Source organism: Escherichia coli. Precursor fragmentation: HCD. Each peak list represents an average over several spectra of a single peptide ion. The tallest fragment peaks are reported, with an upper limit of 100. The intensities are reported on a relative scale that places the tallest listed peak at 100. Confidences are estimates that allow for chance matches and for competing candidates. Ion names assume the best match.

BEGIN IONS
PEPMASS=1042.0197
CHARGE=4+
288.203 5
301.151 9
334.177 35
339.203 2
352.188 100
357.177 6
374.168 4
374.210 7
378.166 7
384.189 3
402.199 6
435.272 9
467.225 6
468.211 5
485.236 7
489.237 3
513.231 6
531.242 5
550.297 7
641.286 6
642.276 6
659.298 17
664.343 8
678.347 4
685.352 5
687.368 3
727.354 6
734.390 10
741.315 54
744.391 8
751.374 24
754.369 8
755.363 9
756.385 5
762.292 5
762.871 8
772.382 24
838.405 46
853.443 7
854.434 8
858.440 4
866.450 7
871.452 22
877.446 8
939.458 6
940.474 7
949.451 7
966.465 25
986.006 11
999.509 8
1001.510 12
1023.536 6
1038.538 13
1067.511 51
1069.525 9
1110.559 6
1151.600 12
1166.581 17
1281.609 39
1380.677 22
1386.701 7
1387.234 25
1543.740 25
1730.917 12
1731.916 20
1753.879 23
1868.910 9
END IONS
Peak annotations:
y2 +LR 288.20
y3 +F 435.27
y4 +D 550.30
y5 +N 664.34
y6 +S 751.37
y7 +S 838.41
y8 +Q 966.47
y9 +T 1067.51
y10 +V 1166.58
y11 +D 1281.61
y12 +V 1380.68
y13 +Y 1543.74
y15 +PI 1753.88
y15++ 877.45
y16 +D 1868.91
b3 +SNV 301.15
b4 +T 402.20
b5 +E 531.24
b7 +GA 659.30
b8 +L 772.38
b9 +V 871.45
b10 +Q 999.51
b4-H2O 384.19
b5-H2O 513.23
b7-NH3 642.28
b8-H2O 754.37
b8-NH3 755.36
b9-H2O 853.44
b9-NH3 854.43
a4 374.21
a8 744.39
internal-VQ(deam)Q 357.18
internal-YVD 378.17
internal-DPIY 489.24
internal-PIYVDV 687.37
Interpretation: SNVTEGALVQN(deam)GQATALATVQ(deam)QLDPIYVDVTQSSNDFLR, 35% or SNVTEGALVQN(deam)GQ(deam)ATALATVQQLDPIYVDVTQSSNDFLR, 30% or SNVTEGALVQN(deam)GQATALATVQQ(deam)LDPIYVDVTQSSNDFLR, 30%
The peaks do not settle the modification site.
Protein: Multidrug efflux pump subunit AcrA (acrA, P0AE06) | Residues: 187-225 | Species: Escherichia coli